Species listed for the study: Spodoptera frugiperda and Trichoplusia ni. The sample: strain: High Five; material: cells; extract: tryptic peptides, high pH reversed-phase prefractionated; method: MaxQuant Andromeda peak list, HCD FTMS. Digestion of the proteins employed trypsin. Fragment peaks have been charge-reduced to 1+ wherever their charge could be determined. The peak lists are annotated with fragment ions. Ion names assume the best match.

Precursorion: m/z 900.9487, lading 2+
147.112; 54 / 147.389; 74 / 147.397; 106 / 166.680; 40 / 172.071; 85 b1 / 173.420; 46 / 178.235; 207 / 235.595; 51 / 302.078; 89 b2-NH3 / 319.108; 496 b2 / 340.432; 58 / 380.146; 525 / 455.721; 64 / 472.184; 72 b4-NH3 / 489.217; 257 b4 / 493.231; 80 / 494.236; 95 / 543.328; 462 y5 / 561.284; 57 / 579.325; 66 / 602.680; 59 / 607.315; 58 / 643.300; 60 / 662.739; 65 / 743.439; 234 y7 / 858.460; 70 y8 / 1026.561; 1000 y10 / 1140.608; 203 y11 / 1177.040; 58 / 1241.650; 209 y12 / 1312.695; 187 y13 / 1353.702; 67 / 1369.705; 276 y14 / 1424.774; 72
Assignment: [+43.0058]-QM[+15.9949]LGATNPADSLPGTIR [0.90]
Intensity explained: 65% | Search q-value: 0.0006 | Observed mass: 1799.883 Da | Stretches of unproven order: P8-A9, S11-L12, P13-R17